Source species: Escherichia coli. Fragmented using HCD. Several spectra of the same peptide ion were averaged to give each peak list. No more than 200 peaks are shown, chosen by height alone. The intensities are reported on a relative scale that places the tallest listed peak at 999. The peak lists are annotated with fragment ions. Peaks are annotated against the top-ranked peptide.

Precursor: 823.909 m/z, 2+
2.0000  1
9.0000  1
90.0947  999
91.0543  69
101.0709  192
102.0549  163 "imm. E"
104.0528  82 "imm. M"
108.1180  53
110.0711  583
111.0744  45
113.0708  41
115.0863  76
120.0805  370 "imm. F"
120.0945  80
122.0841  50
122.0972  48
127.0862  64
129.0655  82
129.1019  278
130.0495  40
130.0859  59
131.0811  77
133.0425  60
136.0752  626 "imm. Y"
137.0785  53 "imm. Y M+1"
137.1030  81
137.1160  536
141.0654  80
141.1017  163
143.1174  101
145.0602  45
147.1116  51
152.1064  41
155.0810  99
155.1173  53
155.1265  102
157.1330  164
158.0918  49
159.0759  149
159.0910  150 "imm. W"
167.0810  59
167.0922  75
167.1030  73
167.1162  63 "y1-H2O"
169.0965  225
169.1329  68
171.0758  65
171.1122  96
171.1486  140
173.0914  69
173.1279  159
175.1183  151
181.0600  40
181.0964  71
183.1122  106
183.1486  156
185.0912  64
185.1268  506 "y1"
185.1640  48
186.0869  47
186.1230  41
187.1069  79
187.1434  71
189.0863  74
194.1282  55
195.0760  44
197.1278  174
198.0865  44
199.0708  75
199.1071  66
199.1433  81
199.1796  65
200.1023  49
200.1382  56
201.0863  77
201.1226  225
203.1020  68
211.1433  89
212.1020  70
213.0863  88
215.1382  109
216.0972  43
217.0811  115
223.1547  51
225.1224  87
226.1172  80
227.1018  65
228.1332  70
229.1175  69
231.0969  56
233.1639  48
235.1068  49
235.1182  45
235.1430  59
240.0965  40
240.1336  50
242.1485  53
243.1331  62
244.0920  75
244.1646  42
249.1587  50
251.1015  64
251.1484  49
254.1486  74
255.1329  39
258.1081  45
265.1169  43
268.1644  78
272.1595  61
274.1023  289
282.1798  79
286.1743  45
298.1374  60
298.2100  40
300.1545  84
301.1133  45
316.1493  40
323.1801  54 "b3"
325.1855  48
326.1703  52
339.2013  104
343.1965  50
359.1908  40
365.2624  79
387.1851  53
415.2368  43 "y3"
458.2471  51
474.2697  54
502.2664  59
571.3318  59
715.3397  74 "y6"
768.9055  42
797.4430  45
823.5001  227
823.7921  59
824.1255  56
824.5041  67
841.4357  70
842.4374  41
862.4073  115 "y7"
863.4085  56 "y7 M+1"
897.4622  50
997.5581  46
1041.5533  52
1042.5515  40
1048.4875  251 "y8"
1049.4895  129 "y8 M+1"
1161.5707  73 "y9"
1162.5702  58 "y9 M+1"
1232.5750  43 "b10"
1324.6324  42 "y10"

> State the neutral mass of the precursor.
The value is 1645.803 Da, the product of (m/z − 1.00728) and 2.

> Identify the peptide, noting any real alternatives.
K(+8)ADYIWFNGEMVR(+10)
Chance of being right: 99%

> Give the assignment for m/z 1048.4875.
The ion observed at m/z 1048.4875 is y8. It represents the last 8 residues (WFNGEMVR), charge 1+.

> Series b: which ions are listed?
b3 and b10.